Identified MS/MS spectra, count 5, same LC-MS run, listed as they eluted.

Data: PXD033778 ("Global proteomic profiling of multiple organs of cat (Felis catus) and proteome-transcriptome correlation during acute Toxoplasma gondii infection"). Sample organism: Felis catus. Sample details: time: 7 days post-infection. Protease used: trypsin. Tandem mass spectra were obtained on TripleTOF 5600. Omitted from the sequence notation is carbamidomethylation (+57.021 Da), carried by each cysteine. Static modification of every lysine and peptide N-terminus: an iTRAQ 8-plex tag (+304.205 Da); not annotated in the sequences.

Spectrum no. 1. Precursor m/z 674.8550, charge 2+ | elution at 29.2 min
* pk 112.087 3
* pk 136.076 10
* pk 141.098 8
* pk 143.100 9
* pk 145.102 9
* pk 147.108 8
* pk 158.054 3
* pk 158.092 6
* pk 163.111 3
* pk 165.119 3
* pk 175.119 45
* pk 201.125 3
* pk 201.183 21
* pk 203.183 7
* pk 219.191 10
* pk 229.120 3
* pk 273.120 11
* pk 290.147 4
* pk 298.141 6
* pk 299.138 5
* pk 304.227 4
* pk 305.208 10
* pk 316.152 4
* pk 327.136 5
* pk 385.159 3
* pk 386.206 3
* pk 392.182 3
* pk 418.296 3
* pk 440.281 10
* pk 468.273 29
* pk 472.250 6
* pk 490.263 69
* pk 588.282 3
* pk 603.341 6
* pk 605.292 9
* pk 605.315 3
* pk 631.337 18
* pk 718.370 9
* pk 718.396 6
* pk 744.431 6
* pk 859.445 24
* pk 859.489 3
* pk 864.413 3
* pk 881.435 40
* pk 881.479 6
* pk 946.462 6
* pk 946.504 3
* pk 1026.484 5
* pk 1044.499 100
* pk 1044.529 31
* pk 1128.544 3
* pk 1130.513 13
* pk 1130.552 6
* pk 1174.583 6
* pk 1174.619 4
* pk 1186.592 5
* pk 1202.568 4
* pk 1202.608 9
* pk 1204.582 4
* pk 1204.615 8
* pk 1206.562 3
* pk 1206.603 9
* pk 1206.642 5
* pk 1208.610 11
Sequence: YYLDSLDR
Chance of being right: 99%
Monoisotopic mass: 1347.6977 Da; Bonds covered: 6 of 7; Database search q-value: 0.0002; Observed mass: 1347.695 Da
Fragment matches:
* pk 112.087 3 <R-NH3 immonium>
* pk 136.076 10 <Y immonium>
* pk 141.098 8 <n/a>
* pk 143.100 9 <n/a>
* pk 145.102 9 <n/a>
* pk 147.108 8 <n/a>
* pk 158.054 3 <n/a>
* pk 158.092 6 <y1-NH3>
* pk 163.111 3 <n/a>
* pk 165.119 3 <n/a>
* pk 175.119 45 <y1>
* pk 201.125 3 <internal SL>
* pk 201.183 21 <n/a>
* pk 203.183 7 <n/a>
* pk 219.191 10 <n/a>
* pk 229.120 3 <internal LD>
* pk 273.120 11 <y2-NH3>
* pk 290.147 4 <y2>
* pk 298.141 6 <internal LDS-H2O>
* pk 299.138 5 <n/a>
* pk 304.227 4 <n/a>
* pk 305.208 10 <n/a>
* pk 316.152 4 <internal LDS>
* pk 327.136 5 <n/a>
* pk 385.159 3 <n/a>
* pk 386.206 3 <y3-NH3>
* pk 392.182 3 <internal YLD>
* pk 418.296 3 <n/a>
* pk 440.281 10 <a1>
* pk 468.273 29 <b1>
* pk 472.250 6 <y4-H2O>
* pk 490.263 69 <y4>
* pk 588.282 3 <n/a>
* pk 603.341 6 <a2>
* pk 605.292 9 <y5>
* pk 605.315 3 <n/a>
* pk 631.337 18 <b2>
* pk 718.370 9 <y6>
* pk 718.396 6 <n/a>
* pk 744.431 6 <b3>
* pk 859.445 24 <b4>
* pk 859.489 3 <n/a>
* pk 864.413 3 <y7-NH3>
* pk 881.435 40 <y7>
* pk 881.479 6 <n/a>
* pk 946.462 6 <n/a>
* pk 946.504 3 <n/a>
* pk 1026.484 5 <n/a>
* pk 1044.499 100 <n/a>
* pk 1044.529 31 <n/a>
* pk 1128.544 3 <n/a>
* pk 1130.513 13 <n/a>
* pk 1130.552 6 <n/a>
* pk 1174.583 6 <b7>
* pk 1174.619 4 <n/a>
* pk 1186.592 5 <n/a>
* pk 1202.568 4 <n/a>
* pk 1202.608 9 <n/a>
* pk 1204.582 4 <n/a>
* pk 1204.615 8 <n/a>
* pk 1206.562 3 <n/a>
* pk 1206.603 9 <n/a>
* pk 1206.642 5 <n/a>
* pk 1208.610 11 <n/a>

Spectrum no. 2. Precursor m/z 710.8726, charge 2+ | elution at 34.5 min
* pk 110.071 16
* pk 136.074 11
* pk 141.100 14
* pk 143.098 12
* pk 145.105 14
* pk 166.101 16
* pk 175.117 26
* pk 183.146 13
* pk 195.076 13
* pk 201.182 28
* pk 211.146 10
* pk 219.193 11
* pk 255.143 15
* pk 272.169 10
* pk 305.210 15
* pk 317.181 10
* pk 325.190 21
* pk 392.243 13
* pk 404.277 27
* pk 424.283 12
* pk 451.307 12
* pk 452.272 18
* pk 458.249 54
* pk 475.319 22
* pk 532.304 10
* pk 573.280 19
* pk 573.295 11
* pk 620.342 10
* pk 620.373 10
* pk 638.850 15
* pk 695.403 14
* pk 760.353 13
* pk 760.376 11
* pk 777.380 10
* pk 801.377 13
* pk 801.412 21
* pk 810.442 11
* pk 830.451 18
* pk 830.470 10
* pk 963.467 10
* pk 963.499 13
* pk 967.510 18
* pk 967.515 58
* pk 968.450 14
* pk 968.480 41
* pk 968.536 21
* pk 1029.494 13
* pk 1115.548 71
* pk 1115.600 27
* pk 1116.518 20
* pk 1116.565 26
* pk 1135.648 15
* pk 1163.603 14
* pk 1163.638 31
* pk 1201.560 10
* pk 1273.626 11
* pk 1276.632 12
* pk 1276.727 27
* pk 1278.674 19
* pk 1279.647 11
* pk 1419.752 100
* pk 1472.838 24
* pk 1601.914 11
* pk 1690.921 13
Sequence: SLDLDDWPR
Chance of being right: 99%
Monoisotopic mass: 1419.7301 Da; Bonds covered: 6 of 8; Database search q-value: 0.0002; Observed mass: 1419.731 Da
Fragment matches:
* pk 110.071 16 <n/a>
* pk 136.074 11 <n/a>
* pk 141.100 14 <n/a>
* pk 143.098 12 <n/a>
* pk 145.105 14 <n/a>
* pk 166.101 16 <n/a>
* pk 175.117 26 <y1>
* pk 183.146 13 <n/a>
* pk 195.076 13 <n/a>
* pk 201.182 28 <n/a>
* pk 211.146 10 <n/a>
* pk 219.193 11 <n/a>
* pk 255.143 15 <y2-NH3>
* pk 272.169 10 <y2>
* pk 305.210 15 <cleaved tag>
* pk 317.181 10 <n/a>
* pk 325.190 21 <n/a>
* pk 392.243 13 <b1>
* pk 404.277 27 <n/a>
* pk 424.283 12 <n/a>
* pk 451.307 12 <n/a>
* pk 452.272 18 <n/a>
* pk 458.249 54 <y3>
* pk 475.319 22 <n/a>
* pk 532.304 10 <n/a>
* pk 573.280 19 <y4>
* pk 573.295 11 <n/a>
* pk 620.342 10 <b3>
* pk 620.373 10 <n/a>
* pk 638.850 15 <n/a>
* pk 695.403 14 <n/a>
* pk 760.353 13 <n/a>
* pk 760.376 11 <n/a>
* pk 777.380 10 <n/a>
* pk 801.377 13 <y6>
* pk 801.412 21 <n/a>
* pk 810.442 11 <n/a>
* pk 830.451 18 <b5-H2O>
* pk 830.470 10 <n/a>
* pk 963.467 10 <n/a>
* pk 963.499 13 <b6>
* pk 967.510 18 <n/a>
* pk 967.515 58 <n/a>
* pk 968.450 14 <n/a>
* pk 968.480 41 <n/a>
* pk 968.536 21 <n/a>
* pk 1029.494 13 <y8>
* pk 1115.548 71 <n/a>
* pk 1115.600 27 <n/a>
* pk 1116.518 20 <n/a>
* pk 1116.565 26 <n/a>
* pk 1135.648 15 <n/a>
* pk 1163.603 14 <n/a>
* pk 1163.638 31 <n/a>
* pk 1201.560 10 <n/a>
* pk 1273.626 11 <n/a>
* pk 1276.632 12 <n/a>
* pk 1276.727 27 <n/a>
* pk 1278.674 19 <n/a>
* pk 1279.647 11 <n/a>
* pk 1419.752 100 <n/a>
* pk 1472.838 24 <n/a>
* pk 1601.914 11 <n/a>
* pk 1690.921 13 <n/a>

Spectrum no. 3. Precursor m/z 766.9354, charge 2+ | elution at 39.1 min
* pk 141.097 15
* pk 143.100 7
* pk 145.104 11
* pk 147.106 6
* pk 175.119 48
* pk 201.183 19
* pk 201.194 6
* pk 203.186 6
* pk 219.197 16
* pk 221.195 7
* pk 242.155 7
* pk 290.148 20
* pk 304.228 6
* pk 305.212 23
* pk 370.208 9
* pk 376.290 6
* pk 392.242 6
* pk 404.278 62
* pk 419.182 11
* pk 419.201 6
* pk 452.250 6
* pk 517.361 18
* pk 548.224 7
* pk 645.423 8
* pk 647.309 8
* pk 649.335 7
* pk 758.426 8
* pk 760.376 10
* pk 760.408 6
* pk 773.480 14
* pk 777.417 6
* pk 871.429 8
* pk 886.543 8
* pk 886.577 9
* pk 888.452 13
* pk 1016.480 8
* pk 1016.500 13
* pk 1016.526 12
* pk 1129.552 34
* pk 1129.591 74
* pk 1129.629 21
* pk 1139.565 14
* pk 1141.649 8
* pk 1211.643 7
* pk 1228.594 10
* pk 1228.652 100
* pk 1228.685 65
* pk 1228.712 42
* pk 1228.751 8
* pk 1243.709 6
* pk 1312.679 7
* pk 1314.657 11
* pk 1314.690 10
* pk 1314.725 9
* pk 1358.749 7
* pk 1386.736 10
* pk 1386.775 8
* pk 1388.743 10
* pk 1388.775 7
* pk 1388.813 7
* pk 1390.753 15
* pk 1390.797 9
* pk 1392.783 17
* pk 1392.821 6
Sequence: VLQQLVEEDR
Chance of being right: 99%
Monoisotopic mass: 1531.8513 Da; Bonds covered: 9 of 9; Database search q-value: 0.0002; Observed mass: 1531.856 Da
Fragment matches:
* pk 141.097 15 <n/a>
* pk 143.100 7 <n/a>
* pk 145.104 11 <n/a>
* pk 147.106 6 <n/a>
* pk 175.119 48 <y1>
* pk 201.183 19 <n/a>
* pk 201.194 6 <n/a>
* pk 203.186 6 <n/a>
* pk 219.197 16 <n/a>
* pk 221.195 7 <n/a>
* pk 242.155 7 <n/a>
* pk 290.148 20 <y2>
* pk 304.228 6 <n/a>
* pk 305.212 23 <cleaved tag>
* pk 370.208 9 <internal LQQ>
* pk 376.290 6 <a1>
* pk 392.242 6 <n/a>
* pk 404.278 62 <b1>
* pk 419.182 11 <y3>
* pk 419.201 6 <n/a>
* pk 452.250 6 <n/a>
* pk 517.361 18 <b2>
* pk 548.224 7 <y4>
* pk 645.423 8 <b3>
* pk 647.309 8 <y5>
* pk 649.335 7 <n/a>
* pk 758.426 8 <parent-NH3^2>
* pk 760.376 10 <y6>
* pk 760.408 6 <n/a>
* pk 773.480 14 <b4>
* pk 777.417 6 <n/a>
* pk 871.429 8 <y7-NH3>
* pk 886.543 8 <n/a>
* pk 886.577 9 <b5>
* pk 888.452 13 <y7>
* pk 1016.480 8 <n/a>
* pk 1016.500 13 <y8>
* pk 1016.526 12 <n/a>
* pk 1129.552 34 <n/a>
* pk 1129.591 74 <y9>
* pk 1129.629 21 <n/a>
* pk 1139.565 14 <n/a>
* pk 1141.649 8 <n/a>
* pk 1211.643 7 <n/a>
* pk 1228.594 10 <n/a>
* pk 1228.652 100 <n/a>
* pk 1228.685 65 <n/a>
* pk 1228.712 42 <n/a>
* pk 1228.751 8 <n/a>
* pk 1243.709 6 <b8>
* pk 1312.679 7 <n/a>
* pk 1314.657 11 <n/a>
* pk 1314.690 10 <n/a>
* pk 1314.725 9 <n/a>
* pk 1358.749 7 <b9>
* pk 1386.736 10 <n/a>
* pk 1386.775 8 <n/a>
* pk 1388.743 10 <n/a>
* pk 1388.775 7 <n/a>
* pk 1388.813 7 <n/a>
* pk 1390.753 15 <n/a>
* pk 1390.797 9 <n/a>
* pk 1392.783 17 <n/a>
* pk 1392.821 6 <n/a>

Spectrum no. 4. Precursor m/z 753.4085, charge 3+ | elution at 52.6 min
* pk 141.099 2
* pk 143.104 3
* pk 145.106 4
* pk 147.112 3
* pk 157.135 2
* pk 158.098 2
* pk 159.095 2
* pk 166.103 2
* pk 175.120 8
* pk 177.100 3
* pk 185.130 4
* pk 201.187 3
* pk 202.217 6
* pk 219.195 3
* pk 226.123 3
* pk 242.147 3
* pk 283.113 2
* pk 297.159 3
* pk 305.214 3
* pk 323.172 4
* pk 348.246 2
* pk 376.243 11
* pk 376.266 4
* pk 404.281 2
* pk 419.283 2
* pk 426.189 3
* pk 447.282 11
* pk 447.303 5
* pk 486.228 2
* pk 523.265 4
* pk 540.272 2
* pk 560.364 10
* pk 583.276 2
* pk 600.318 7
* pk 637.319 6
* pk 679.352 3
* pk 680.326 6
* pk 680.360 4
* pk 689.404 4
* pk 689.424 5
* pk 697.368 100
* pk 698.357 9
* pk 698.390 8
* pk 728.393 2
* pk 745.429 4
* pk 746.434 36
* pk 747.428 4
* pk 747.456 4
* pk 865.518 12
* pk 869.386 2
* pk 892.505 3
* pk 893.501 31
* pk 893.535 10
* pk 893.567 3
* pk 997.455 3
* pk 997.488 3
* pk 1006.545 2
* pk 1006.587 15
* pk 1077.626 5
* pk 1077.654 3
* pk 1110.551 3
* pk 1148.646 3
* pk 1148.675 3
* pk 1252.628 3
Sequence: AALEGFLAALQGDPPQAER
Chance of being right: 99%
Monoisotopic mass: 2257.2009 Da; Bonds covered: 13 of 18; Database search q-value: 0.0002; Observed mass: 2257.204 Da
Fragment matches:
* pk 141.099 2 <n/a>
* pk 143.104 3 <n/a>
* pk 145.106 4 <n/a>
* pk 147.112 3 <n/a>
* pk 157.135 2 <internal AL-CO>
* pk 158.098 2 <n/a>
* pk 159.095 2 <n/a>
* pk 166.103 2 <n/a>
* pk 175.120 8 <y1>
* pk 177.100 3 <n/a>
* pk 185.130 4 <internal AL>
* pk 201.187 3 <n/a>
* pk 202.217 6 <n/a>
* pk 219.195 3 <n/a>
* pk 226.123 3 <n/a>
* pk 242.147 3 <n/a>
* pk 283.113 2 <n/a>
* pk 297.159 3 <n/a>
* pk 305.214 3 <cleaved tag>
* pk 323.172 4 <internal PPQ>
* pk 348.246 2 <n/a>
* pk 376.243 11 <b1>
* pk 376.266 4 <n/a>
* pk 404.281 2 <n/a>
* pk 419.283 2 <n/a>
* pk 426.189 3 <n/a>
* pk 447.282 11 <b2>
* pk 447.303 5 <n/a>
* pk 486.228 2 <y4-NH3>
* pk 523.265 4 <n/a>
* pk 540.272 2 <n/a>
* pk 560.364 10 <b3>
* pk 583.276 2 <y5-NH3>
* pk 600.318 7 <y5>
* pk 637.319 6 <n/a>
* pk 679.352 3 <y6-H2O>
* pk 680.326 6 <y6-NH3>
* pk 680.360 4 <n/a>
* pk 689.404 4 <b4>
* pk 689.424 5 <n/a>
* pk 697.368 100 <y6>
* pk 698.357 9 <n/a>
* pk 698.390 8 <n/a>
* pk 728.393 2 <n/a>
* pk 745.429 4 <n/a>
* pk 746.434 36 <b5>
* pk 747.428 4 <n/a>
* pk 747.456 4 <n/a>
* pk 865.518 12 <n/a>
* pk 869.386 2 <n/a>
* pk 892.505 3 <n/a>
* pk 893.501 31 <b6>
* pk 893.535 10 <n/a>
* pk 893.567 3 <n/a>
* pk 997.455 3 <y9>
* pk 997.488 3 <n/a>
* pk 1006.545 2 <n/a>
* pk 1006.587 15 <b7>
* pk 1077.626 5 <b8>
* pk 1077.654 3 <n/a>
* pk 1110.551 3 <y10>
* pk 1148.646 3 <n/a>
* pk 1148.675 3 <b9>
* pk 1252.628 3 <y12>

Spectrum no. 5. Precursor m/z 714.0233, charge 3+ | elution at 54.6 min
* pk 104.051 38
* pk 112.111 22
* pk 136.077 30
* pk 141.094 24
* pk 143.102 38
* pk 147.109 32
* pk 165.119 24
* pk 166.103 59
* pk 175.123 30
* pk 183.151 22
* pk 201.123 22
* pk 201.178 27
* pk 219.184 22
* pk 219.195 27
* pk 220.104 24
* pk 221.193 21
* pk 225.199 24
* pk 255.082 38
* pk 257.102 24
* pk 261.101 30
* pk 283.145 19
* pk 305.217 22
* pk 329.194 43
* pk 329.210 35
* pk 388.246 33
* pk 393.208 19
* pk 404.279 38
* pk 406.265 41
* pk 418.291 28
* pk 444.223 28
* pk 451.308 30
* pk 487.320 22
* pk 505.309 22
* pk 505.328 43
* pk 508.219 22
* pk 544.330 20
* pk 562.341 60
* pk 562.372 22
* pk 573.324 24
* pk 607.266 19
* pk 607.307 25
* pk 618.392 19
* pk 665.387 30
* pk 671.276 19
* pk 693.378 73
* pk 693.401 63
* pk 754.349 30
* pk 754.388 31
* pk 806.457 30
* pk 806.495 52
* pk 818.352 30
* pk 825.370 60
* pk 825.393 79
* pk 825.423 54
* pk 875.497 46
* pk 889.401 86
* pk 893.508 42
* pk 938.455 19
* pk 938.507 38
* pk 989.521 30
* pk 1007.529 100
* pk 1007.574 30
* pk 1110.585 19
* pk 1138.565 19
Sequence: TVGMLSNMIAFYDM[Oxidation]AR
Chance of being right: 99%
Monoisotopic mass: 2139.0470 Da; Bonds covered: 9 of 15; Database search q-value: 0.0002; Observed mass: 2139.048 Da
Fragment matches:
* pk 104.051 38 <M immonium>
* pk 112.111 22 <n/a>
* pk 136.077 30 <Y immonium>
* pk 141.094 24 <n/a>
* pk 143.102 38 <n/a>
* pk 147.109 32 <n/a>
* pk 165.119 24 <n/a>
* pk 166.103 59 <n/a>
* pk 175.123 30 <n/a>
* pk 183.151 22 <n/a>
* pk 201.123 22 <n/a>
* pk 201.178 27 <n/a>
* pk 219.184 22 <n/a>
* pk 219.195 27 <n/a>
* pk 220.104 24 <n/a>
* pk 221.193 21 <n/a>
* pk 225.199 24 <n/a>
* pk 255.082 38 <n/a>
* pk 257.102 24 <n/a>
* pk 261.101 30 <n/a>
* pk 283.145 19 <n/a>
* pk 305.217 22 <n/a>
* pk 329.194 43 <y3-CH4SO>
* pk 329.210 35 <n/a>
* pk 388.246 33 <n/a>
* pk 393.208 19 <n/a>
* pk 404.279 38 <n/a>
* pk 406.265 41 <b1>
* pk 418.291 28 <n/a>
* pk 444.223 28 <y4-CH4SO>
* pk 451.308 30 <n/a>
* pk 487.320 22 <b2-H2O>
* pk 505.309 22 <n/a>
* pk 505.328 43 <b2>
* pk 508.219 22 <y4>
* pk 544.330 20 <b3-H2O>
* pk 562.341 60 <b3>
* pk 562.372 22 <n/a>
* pk 573.324 24 <n/a>
* pk 607.266 19 <n/a>
* pk 607.307 25 <n/a>
* pk 618.392 19 <n/a>
* pk 665.387 30 <n/a>
* pk 671.276 19 <y5>
* pk 693.378 73 <n/a>
* pk 693.401 63 <b4>
* pk 754.349 30 <y6-CH4SO>
* pk 754.388 31 <n/a>
* pk 806.457 30 <n/a>
* pk 806.495 52 <n/a>
* pk 818.352 30 <y6>
* pk 825.370 60 <n/a>
* pk 825.393 79 <y7-CH4SO>
* pk 825.423 54 <n/a>
* pk 875.497 46 <b6-H2O>
* pk 889.401 86 <y7>
* pk 893.508 42 <b6>
* pk 938.455 19 <n/a>
* pk 938.507 38 <n/a>
* pk 989.521 30 <b7-H2O>
* pk 1007.529 100 <n/a>
* pk 1007.574 30 <n/a>
* pk 1110.585 19 <n/a>
* pk 1138.565 19 <n/a>